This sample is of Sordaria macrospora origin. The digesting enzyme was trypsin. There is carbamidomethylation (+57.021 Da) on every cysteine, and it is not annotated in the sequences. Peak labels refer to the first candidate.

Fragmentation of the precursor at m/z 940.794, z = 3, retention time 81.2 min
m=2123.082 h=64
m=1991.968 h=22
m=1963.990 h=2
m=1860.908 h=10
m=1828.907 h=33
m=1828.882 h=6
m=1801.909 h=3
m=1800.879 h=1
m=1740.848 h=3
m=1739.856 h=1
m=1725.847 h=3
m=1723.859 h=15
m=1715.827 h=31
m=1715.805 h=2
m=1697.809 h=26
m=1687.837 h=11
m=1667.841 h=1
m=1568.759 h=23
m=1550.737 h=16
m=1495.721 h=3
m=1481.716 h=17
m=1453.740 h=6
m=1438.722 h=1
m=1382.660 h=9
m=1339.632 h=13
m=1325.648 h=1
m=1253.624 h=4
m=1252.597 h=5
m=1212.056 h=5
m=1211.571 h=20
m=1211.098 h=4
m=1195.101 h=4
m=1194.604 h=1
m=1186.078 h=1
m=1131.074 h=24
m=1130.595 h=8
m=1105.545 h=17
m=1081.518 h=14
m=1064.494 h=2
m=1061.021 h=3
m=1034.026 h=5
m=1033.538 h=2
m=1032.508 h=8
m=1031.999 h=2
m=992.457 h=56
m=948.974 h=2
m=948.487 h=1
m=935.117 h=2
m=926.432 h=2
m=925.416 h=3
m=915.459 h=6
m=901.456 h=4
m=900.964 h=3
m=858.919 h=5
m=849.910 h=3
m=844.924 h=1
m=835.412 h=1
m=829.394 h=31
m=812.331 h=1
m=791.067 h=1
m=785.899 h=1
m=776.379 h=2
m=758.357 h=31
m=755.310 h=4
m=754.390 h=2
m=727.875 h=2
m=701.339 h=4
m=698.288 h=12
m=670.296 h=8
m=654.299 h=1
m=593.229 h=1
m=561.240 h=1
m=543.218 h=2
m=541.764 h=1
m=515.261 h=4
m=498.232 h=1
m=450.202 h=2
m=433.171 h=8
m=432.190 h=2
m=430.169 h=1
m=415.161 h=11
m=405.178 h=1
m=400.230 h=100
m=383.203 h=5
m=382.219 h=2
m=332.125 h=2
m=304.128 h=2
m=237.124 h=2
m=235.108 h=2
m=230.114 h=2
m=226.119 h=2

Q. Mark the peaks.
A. y3 at 400.230, y4 at 515.261, y5 at 701.339, y6 at 758.357, y7 at 829.394, y8 at 992.457, y9 at 1105.545, y10 at 1252.597, y11 at 1339.632, y12 at 1438.722, y13 at 1495.721, y15 at 1739.856, y16++ at 948.487, y18++ at 1033.538, y19 at 2123.082, y21++ at 1194.604, b3 at 332.125, b4 at 433.171, b5 at 561.240, b6 at 698.288, b7 at 755.310, b8 at 812.331, b9 at 925.416, b10 at 1081.518, b12 at 1325.648, b13 at 1382.660, b14 at 1481.716, b15 at 1568.759, b16 at 1715.827, b17 at 1828.907, b18 at 1991.968, b19++ at 1031.999, y3-H2O at 382.219, y3-NH3 at 383.203, y4-NH3 at 498.232, y21-NH3++ at 1186.078, b4-H2O at 415.161, b5-H2O at 543.218, b10-NH3 at 1064.494, b15-H2O at 1550.737, b15-NH3++ at 776.379, b16-H2O at 1697.809, b16-NH3++ at 849.910, a3 at 304.128, a4 at 405.178, a6 at 670.296, a14 at 1453.740, a16 at 1687.837, a18 at 1963.990, parent-NH3+++ at 935.117, internal-PQ at 226.119, internal-TQ at 230.114, internal-SF at 235.108, internal-AGWD at 430.169, y15 isotope at 1740.848

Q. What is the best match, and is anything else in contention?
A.
#1 (pyro)-QGYTQHGGLRPFGVSFIYAGWDPQR (99%)

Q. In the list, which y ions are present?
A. y3, y4, y5, y6, y7, y8, y9, y10, y11, y12, y13, y15, y16, y18, y19 and y21.

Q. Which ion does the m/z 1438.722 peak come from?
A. The ion observed at m/z 1438.722 is y12. It represents the last 12 residues (VSFIYAGWDPQR), charge 1+.

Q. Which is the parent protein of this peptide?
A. Proteasome subunit alpha type (SMACR_06967, A0A8S8ZLQ7), residues 119 to 143.